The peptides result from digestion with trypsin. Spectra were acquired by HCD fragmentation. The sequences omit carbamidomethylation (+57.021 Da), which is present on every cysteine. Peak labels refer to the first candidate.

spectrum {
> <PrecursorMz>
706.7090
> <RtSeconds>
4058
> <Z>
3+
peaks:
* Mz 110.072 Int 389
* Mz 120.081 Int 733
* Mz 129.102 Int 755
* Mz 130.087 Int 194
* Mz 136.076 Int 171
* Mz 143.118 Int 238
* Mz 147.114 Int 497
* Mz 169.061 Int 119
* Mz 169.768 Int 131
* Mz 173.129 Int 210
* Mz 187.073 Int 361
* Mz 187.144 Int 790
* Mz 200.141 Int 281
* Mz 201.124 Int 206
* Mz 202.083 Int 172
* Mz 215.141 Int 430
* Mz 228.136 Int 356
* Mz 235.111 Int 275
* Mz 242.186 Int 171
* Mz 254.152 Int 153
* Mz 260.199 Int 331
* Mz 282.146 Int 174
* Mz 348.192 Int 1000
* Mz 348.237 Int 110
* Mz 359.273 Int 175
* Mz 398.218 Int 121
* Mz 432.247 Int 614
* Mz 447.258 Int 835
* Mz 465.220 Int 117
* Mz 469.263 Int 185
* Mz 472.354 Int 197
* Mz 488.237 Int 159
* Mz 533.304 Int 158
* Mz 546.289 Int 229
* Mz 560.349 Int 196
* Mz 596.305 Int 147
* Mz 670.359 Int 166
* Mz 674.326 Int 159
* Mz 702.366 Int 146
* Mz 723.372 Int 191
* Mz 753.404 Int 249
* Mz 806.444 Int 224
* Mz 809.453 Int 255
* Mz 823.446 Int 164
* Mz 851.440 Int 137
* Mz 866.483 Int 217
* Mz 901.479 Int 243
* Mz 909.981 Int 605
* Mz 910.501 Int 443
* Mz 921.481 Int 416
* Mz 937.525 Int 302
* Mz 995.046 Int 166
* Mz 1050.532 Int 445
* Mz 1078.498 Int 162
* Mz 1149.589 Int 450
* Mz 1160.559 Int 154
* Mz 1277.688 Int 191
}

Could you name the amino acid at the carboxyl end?
Lysine (K)

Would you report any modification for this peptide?
None.

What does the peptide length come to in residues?
Residues: 19.

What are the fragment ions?
147.114	y1 +K
432.247	y4 +PST
546.289	y5 +N
806.444	y7 +FL
921.481	y8 +D
1050.532	y9 +E
1149.589	y10 +V
1277.688	y11 +K
809.453	y14++ +INL
866.483	y15++ +N
909.981	y16++ +S
995.046	y18++ +GL
187.073	b2 +EG
129.102	y1-H2O
130.087	y1-NH3
901.479	y16-NH3++
169.061	b2-H2O
282.146	b3-H2O
596.305	b6-H2O
823.446	b8-H2O
120.081	imm(F)

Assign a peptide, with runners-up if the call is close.
EGLSNINLKVEDFLNPSTK
Posterior probability: 0.99

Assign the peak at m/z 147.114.
m/z 147.114 is identified as y1, representing the last residue (K), charge 1+.

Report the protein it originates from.
EEF1A lysine methyltransferase 2 (Eef1akmt2, Q9D853, Mus musculus), residues 125 to 143.

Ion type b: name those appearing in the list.
b2.

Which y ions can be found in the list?
y1, y4, y5, y7, y8, y9, y10, y11, y14, y15, y16 and y18.